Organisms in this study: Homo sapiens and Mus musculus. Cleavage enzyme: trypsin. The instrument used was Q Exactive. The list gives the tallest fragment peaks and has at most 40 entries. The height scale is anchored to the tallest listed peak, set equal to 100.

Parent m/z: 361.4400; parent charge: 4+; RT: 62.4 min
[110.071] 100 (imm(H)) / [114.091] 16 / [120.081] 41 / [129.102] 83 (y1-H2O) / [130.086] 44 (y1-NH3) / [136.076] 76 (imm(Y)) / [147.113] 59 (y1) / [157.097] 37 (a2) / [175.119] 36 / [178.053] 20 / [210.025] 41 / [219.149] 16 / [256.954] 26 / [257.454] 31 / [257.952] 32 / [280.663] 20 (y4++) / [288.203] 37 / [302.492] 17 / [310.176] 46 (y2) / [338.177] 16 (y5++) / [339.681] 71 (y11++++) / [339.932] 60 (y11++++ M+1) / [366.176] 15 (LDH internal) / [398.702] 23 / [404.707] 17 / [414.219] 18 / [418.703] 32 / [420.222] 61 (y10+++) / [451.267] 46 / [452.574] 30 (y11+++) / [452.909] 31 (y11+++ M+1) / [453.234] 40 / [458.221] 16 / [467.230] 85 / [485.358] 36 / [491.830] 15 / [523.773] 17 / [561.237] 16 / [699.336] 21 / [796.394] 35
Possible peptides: {"SPARDQLDHIYK": "near certain, 99%"}
Modified residues: none; Formula: C63H99N19O20; Error: -0.3 ppm; Explained intensity: 51%; Bonds covered: 6 of 11; Protein: Clustered mitochondria protein homolog (Cluh, Q5SW19); Taxon: Mus musculus; Residues whose order the peaks leave open: A3-L7, H9-I10